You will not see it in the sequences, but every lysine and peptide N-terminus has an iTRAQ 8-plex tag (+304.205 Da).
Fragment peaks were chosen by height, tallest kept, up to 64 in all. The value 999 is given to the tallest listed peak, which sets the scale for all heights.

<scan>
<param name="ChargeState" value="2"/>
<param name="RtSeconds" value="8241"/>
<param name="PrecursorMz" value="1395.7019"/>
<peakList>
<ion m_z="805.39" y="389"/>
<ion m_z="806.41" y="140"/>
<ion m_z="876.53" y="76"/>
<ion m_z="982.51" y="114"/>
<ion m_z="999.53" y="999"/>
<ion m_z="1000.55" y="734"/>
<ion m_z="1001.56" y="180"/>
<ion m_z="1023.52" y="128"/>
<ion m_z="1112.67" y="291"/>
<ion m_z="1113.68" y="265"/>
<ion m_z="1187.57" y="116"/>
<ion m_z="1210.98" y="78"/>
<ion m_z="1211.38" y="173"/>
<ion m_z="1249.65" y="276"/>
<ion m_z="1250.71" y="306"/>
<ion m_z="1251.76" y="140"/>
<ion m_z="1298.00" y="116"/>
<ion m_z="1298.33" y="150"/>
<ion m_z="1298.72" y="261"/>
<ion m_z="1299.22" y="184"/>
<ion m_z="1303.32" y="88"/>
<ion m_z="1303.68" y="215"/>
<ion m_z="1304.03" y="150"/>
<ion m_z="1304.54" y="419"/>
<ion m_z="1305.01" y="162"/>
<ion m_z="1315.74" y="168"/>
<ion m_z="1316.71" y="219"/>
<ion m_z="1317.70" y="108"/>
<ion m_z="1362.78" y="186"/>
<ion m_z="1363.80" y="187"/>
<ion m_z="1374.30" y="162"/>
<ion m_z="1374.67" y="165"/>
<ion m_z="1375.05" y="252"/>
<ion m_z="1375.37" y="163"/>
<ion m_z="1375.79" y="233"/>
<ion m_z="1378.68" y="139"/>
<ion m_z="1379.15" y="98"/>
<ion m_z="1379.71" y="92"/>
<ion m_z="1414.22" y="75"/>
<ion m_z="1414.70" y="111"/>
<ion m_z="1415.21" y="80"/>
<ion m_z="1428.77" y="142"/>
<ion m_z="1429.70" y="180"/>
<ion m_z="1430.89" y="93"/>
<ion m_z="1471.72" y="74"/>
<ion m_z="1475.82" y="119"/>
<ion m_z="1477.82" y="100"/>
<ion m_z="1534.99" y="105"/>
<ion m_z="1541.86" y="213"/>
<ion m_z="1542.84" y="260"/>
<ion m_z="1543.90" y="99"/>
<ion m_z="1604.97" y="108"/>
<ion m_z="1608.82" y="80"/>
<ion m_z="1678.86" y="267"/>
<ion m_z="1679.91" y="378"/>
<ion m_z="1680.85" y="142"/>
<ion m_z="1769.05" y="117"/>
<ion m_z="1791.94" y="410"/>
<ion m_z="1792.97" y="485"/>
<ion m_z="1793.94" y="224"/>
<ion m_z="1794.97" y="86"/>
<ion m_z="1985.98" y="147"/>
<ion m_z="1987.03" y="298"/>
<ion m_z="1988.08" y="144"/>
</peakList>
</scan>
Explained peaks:
999.53	y8
1112.67	y9
1249.65	y10
1362.78	y11
1475.82	y12
1604.97	y13
805.39	b4
876.53	b5
1023.52	b6
1315.74	b8
1428.77	b9
1541.86	b10
1678.86	b11
1791.94	b12
982.51	y8-NH3
1985.98	y16 or b14-NH3
806.41	b4 M+1
1000.55	y8 M+1
1363.80	y11 M+1
1792.97	b12 M+1
ID: EQQN[Deamidated]AFYEILHLPNLNEEQR (moderate) / EQ[Deamidated]QNAFYEILHLPNLNEEQR (very weak) / EQQ[Deamidated]NAFYEILHLPNLNEEQR (very weak)
Protein's organism: Staphylococcus aureus
Measured neutral mass: 2789.389 Da

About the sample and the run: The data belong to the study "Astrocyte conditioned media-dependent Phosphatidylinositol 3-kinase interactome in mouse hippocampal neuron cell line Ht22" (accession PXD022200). The sample was prepared from Mus musculus. Sample details: strain: Ht22; material: cells; extract: PI3K p85 immunoprecipitate; mixed channels: astrocyte conditioned media x3, cell-free media x3, blocking-peptide negative control. Proteolysis was carried out with trypsin. Spectra were recorded on Orbitrap Fusion using CID fragmentation. Low-resolution MS/MS; allow 0.5 m/z on fragment masses.